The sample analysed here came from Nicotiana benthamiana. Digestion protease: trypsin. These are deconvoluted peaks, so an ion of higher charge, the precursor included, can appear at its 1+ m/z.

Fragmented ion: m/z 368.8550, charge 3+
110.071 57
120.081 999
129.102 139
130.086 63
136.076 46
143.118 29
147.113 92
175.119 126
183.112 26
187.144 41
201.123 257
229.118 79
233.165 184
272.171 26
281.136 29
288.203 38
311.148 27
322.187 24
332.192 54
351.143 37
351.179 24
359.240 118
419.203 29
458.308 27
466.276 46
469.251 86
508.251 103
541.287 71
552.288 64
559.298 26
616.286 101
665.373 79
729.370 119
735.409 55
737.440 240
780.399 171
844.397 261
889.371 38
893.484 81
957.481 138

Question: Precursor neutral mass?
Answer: The expression (m/z − 1.00728) × 3 evaluates to 1103.543 Da.

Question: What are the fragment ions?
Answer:
147.113: y1
332.192: y3
469.251: y4
616.286: y5
729.370: y6
844.397: y7
957.481: y8
129.102: y1-H2O
130.086: y1-NH3
552.288: y5-CH4SO
665.373: y6-CH4SO
780.399: y7-CH4SO
893.484: y8-CH4SO
233.165: a2
201.123: int(LD-CO)
229.118: int(LD)
110.071: Imm-H
120.081: Imm-F

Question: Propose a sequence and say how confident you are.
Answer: FLDLM[+15.9949]HGQK
Confidence in the match: 99%

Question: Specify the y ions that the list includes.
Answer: y1, y3, y4, y5, y6, y7 and y8.

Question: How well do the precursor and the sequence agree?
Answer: The mass error is -0.2 ppm, as the calculated m/z is 368.8551.

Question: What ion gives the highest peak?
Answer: The ion at m/z 120.081 is Imm-F, corresponding to the immonium ion of phenylalanine.